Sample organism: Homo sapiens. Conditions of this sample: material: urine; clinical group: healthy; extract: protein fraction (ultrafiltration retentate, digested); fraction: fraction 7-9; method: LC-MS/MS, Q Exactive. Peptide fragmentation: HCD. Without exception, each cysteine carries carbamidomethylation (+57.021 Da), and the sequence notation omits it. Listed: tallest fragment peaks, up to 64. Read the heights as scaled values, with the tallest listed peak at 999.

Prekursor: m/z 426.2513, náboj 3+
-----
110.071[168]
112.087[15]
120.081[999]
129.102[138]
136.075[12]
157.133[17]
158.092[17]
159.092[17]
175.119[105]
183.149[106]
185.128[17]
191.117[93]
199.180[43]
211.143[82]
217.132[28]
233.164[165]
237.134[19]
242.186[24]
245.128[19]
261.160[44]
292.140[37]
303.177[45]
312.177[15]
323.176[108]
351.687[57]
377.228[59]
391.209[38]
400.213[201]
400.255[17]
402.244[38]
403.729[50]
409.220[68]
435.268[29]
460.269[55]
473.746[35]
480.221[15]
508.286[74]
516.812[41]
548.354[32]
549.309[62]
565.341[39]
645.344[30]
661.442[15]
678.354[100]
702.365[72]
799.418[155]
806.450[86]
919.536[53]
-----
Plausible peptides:
  FPLLKEFVQR [99%]
Modified residues: none
Precursor mass error: -1.5 ppm
Backbone bonds with an ion: 9 of 9
Source protein: Collagen alpha-3(VI) chain (COL6A3, P12111)
Location: 1044-1053
Organism: Homo sapiens
Order taken from the database: none
Marked peaks:
  120.08 imm F
  183.15 internal-PL-28
  175.12 y(1)
  678.35 y(5)
  806.45 y(6)
  211.14 internal-PL
  549.31 y(4)
  377.23 y(9)^3+
  460.27 y(7)^2+
  919.54 y(7)
  403.73 y(6)^2+
  303.18 y(2)
  516.81 y(8)^2+
  565.34 y(9)^2+
  402.24 y(3)
  217.13 a(2)
  242.19 internal-LK
  245.13 b(2)
  158.09 y(1)-17
  112.09 imm R-17